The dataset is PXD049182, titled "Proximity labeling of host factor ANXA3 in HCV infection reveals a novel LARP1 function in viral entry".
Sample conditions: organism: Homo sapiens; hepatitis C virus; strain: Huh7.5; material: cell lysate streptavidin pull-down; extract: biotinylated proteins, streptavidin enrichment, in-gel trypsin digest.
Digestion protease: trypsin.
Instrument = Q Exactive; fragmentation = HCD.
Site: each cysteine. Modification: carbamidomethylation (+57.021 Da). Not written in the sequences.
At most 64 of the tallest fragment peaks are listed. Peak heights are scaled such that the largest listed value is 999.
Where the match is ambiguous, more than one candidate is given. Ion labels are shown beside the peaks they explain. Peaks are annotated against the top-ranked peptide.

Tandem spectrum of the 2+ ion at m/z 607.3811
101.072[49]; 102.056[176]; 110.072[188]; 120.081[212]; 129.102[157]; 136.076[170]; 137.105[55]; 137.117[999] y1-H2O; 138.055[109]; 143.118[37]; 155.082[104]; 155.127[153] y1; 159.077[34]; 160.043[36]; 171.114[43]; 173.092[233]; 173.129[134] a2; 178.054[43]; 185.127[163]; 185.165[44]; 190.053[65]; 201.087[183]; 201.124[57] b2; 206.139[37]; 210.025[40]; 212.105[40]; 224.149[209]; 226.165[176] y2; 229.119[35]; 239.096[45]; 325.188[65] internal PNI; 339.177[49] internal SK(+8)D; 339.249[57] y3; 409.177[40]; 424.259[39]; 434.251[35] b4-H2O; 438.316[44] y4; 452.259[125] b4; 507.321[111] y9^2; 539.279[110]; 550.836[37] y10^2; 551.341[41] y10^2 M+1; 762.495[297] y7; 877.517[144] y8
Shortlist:
* LSK(+8)DPNIVIAK(+8)	99%
Modifications: a heavy SILAC label on K3 and a heavy SILAC label on K11
Elemental formula: C42[13C]12H96N10[15N]4O16
Mass error: +5.2 ppm
Explained intensity: 48%
From protein: Protein disulfide-isomerase A3 (PDIA3, P30101)
Protein positions: 423-433